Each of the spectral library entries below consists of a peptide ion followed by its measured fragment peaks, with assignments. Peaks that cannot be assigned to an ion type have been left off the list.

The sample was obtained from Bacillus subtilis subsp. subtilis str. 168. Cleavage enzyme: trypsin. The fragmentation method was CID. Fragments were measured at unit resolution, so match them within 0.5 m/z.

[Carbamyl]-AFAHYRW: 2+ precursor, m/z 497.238
ion at 262.04, 29 (b2)
ion at 331.23, 42 (y4 2+)
ion at 333.16, 10 (b3)
ion at 361.20, 17 (y2)
ion at 366.77, 63 (y5 2+)
ion at 395.32, 45 (b6 2+)
ion at 440.26, 78 (y6 2+)
ion at 470.09, 22 (b4)
ion at 488.07, 46 (parent-H2O 2+)
ion at 524.26, 62 (y3)
ion at 525.27, 9 (y3 isotope)
ion at 633.30, 7 (b5)
ion at 661.38, 100 (y4)
ion at 662.29, 14 (y4 isotope)
ion at 732.37, 41 (y5)
ion at 733.46, 9 (y5 isotope)
Confidence: 85%